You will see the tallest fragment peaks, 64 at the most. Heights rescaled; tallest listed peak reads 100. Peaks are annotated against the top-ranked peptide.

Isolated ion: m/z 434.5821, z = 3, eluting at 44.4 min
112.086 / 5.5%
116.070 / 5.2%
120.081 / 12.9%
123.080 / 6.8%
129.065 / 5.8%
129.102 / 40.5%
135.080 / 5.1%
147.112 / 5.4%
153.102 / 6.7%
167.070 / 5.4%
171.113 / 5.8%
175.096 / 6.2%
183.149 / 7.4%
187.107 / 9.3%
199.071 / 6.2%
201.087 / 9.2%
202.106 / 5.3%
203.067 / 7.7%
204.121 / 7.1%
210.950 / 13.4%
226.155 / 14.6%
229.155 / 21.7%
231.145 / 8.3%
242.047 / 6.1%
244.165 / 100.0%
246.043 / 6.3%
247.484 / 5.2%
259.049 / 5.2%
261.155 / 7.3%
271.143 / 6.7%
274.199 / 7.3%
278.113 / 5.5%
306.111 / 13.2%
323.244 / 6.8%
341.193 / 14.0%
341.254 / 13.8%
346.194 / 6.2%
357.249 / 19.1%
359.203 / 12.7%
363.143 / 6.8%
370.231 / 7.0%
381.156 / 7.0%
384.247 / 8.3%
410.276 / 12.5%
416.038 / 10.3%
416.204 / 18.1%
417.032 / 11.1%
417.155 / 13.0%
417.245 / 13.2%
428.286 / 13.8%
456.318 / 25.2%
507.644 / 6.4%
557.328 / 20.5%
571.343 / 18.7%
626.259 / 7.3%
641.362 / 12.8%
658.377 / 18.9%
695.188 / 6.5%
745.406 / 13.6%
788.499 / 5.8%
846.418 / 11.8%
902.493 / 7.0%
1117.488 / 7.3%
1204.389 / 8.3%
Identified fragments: 129.10 is y1-18; 147.11 is y1; 226.16 is y2-18; 244.17 is y2; 323.24 is b3-18; 341.25 is b3; 357.25 is y3; 410.28 is b4-18; 428.29 is b4; 456.32 is y4; 557.33 is b5; 571.34 is y5; 658.38 is y6; 745.41 is y7; 846.42 is b8
Sequence: KLVSESSDVLPK
Estimated confidence: 99%
Molecular formula: C57H100N14O20
Calculated monoisotopic mass: 1300.7238 Da
Error: +0.5 ppm
Explained intensity: 45%
Taxon: Homo sapiens
Measured neutral mass: 1300.724 Da
Order taken from the database: K1-V3

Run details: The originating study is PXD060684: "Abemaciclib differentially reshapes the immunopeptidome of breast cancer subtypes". Derived from Homo sapiens. The sample: strain: CAMA-1; material: cell line; health: breast adenocarcinoma (HR+); treatment: abemaciclib. The peptides went into the measurement without being digested by a protease. Which instrument? LTQ FT.